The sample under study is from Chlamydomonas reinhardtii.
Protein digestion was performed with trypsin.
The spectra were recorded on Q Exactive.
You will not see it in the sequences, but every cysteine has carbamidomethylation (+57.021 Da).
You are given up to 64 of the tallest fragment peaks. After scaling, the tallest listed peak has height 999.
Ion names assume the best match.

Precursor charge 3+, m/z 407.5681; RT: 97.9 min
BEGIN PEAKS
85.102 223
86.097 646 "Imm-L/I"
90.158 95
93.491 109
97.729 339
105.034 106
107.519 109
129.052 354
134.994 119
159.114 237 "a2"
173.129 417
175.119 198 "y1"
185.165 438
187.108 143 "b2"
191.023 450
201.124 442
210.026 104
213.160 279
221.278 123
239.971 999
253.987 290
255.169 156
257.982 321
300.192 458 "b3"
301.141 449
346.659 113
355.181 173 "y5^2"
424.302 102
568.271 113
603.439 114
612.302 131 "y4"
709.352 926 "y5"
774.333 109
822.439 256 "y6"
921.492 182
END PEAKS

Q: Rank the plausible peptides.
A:
1) VSLVLPNWHR (almost certain)

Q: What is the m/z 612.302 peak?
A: At m/z 612.302: y4, corresponding to the last 4 residues (NWHR), charge 1+.

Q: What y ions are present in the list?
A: y1, y4, y5 and y6.

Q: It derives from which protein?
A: Mitochondrial ribosomal protein L28 (CHLRE_13g579150v5, A0A2K3D077), residues 52 to 61.